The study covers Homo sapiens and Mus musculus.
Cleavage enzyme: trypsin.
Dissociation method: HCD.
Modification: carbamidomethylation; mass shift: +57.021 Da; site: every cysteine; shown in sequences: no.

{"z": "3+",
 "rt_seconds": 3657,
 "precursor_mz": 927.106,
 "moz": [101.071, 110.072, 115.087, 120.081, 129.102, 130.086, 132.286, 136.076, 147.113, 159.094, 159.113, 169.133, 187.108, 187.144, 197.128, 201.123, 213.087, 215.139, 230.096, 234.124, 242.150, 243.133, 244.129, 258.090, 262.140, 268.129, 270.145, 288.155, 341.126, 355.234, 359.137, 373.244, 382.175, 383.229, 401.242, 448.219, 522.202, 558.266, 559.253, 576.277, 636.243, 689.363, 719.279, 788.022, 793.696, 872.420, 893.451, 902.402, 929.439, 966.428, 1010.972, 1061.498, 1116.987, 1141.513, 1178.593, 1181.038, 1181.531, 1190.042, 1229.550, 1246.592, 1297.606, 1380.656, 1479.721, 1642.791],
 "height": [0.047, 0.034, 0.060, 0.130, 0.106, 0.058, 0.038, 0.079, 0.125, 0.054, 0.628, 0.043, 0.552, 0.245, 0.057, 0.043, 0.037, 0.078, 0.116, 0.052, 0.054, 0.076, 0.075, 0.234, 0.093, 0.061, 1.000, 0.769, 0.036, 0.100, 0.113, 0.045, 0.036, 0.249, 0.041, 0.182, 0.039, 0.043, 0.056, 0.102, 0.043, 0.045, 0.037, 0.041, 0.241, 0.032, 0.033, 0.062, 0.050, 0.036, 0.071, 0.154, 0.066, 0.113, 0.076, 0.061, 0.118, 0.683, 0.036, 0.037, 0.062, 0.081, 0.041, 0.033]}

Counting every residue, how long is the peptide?
The peptide has 23 residues.

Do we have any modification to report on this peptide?
Negative.

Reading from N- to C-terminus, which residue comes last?
K, lysine.

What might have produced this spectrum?
SVTLPCTYNTYVSDREGFIQWDK
How sure: 0.99

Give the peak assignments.
y1 +K = 147.113, y2 +D = 262.140, y3 +W = 448.219, y4 +Q = 576.277, y5 +I = 689.363, y7 +GF = 893.451, y9 +RE = 1178.593, y11 +SD = 1380.656, y12 +V = 1479.721, y13 +Y = 1642.791, y14^2+ +T = 872.420, y15^2+ +N = 929.439, y16^2+ +Y = 1010.972, y17^2+ +T = 1061.498, y18^2+ +C = 1141.513, y19^2+ +P = 1190.042, y20^2+ +L = 1246.592, b2 +SV = 187.108, b3 +T = 288.155, b4 +L = 401.242, y1-H2O = 129.102, y1-NH3 = 130.086, y2-H2O = 244.129, y4-H2O = 558.266, y4-NH3 = 559.253, y19-H2O^2+ = 1181.038, y19-NH3^2+ = 1181.531, b3-H2O = 270.145, b4-H2O = 383.229, a2 = 159.113, a4 = 373.244, internal TL-CO = 187.144, internal TL-H2O = 197.128, internal VT = 201.123, internal TL = 215.139, internal PC-CO = 230.096, internal IQ = 242.150, internal PC = 258.090, internal PCT-H2O = 341.126, internal PCT = 359.137, internal PCTY = 522.202, internal PCTYN = 636.243, imm(Q) = 101.071, imm(F) = 120.081, imm(Y) = 136.076, imm(W) = 159.094

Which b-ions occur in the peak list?
b2, b3 and b4.

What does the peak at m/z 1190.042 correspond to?
The identity of the m/z 1190.042 peak is y19^2+: the last 19 residues (PCTYNTYVSDREGFIQWDK), charge 2+.